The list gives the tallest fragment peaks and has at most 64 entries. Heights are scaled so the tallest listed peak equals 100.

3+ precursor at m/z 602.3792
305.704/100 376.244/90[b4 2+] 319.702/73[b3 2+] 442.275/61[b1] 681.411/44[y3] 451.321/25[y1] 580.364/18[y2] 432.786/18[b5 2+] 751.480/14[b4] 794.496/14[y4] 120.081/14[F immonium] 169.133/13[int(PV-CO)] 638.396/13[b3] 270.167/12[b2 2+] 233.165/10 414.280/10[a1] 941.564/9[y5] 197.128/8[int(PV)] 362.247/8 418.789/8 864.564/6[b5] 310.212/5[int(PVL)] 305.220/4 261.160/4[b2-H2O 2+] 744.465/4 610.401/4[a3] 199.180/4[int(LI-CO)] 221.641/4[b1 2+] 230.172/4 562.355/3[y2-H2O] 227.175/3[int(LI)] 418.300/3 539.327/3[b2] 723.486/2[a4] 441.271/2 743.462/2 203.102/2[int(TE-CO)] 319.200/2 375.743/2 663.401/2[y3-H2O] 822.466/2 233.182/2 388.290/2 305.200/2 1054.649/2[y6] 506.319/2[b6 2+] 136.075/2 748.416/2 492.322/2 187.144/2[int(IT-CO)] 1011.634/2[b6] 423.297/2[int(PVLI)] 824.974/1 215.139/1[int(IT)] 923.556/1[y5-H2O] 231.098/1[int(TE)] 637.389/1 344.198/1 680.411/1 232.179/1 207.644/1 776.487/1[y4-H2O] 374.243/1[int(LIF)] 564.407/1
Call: [TMTpro]-HPVLIFITEK[TMTpro] (99%)
Modified residues: a TMTpro tag on the N-terminus and a TMTpro tag on K10; Chemical formula: C74[13C]14H143N15[15N]4O20; Error: +2.8 ppm; Intensity explained: 74%; Bonds covered: 9 of 9; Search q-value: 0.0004; Residues the ladder does not order: none

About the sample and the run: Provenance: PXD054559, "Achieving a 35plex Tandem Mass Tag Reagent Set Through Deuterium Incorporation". The biological source of the sample is Homo sapiens. Sample conditions: material: cells. For digestion, trypsin was used. Fragmentation was carried out by HCD.